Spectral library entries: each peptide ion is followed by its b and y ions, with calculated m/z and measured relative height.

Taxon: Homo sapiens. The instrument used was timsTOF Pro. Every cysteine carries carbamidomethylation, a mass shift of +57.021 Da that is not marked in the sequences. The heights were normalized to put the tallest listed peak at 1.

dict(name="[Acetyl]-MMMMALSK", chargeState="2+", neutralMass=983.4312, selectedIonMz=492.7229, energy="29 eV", mz=np.array([234.145, 347.229, 418.266, 436.139, 549.307, 567.180, 680.347, 811.387]), int=np.array([0.37, 0.33, 0.26, 0.36, 0.51, 0.08, 1.00, 0.34]), label=["y2", "y3", "y4", "b3", "y5", "b4", "y6", "y7"])

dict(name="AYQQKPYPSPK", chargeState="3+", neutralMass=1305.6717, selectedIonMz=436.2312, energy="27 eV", mz=np.array([244.166, 331.198, 428.250, 591.314, 688.366, 816.461]), int=np.array([1.00, 0.59, 0.73, 0.52, 0.50, 0.36]), label=["y2", "y3", "y4", "y5", "y6", "y7"])

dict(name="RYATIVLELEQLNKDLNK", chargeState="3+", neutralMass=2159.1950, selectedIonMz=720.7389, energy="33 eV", mz=np.array([409.250, 473.771, 489.267, 492.257, 551.299, 605.341, 617.362, 704.409, 715.406, 731.405, 817.493, 844.489, 885.504, 893.989, 946.536, 950.531, 972.547, 1007.552, 1059.620, 1101.590]), int=np.array([1.00, 0.51, 0.39, 0.06, 0.76, 0.36, 0.16, 0.31, 0.58, 0.46, 0.57, 0.37, 0.30, 0.50, 0.23, 0.46, 0.33, 0.29, 0.29, 0.14]), label=["b7²⁺", "b8²⁺", "y4", "b4", "y9²⁺", "b5", "y5", "b6", "b12²⁺", "y6", "b7", "y7", "y15²⁺", "b15²⁺", "b8", "b16²⁺", "y8", "b17²⁺", "b9", "y9"])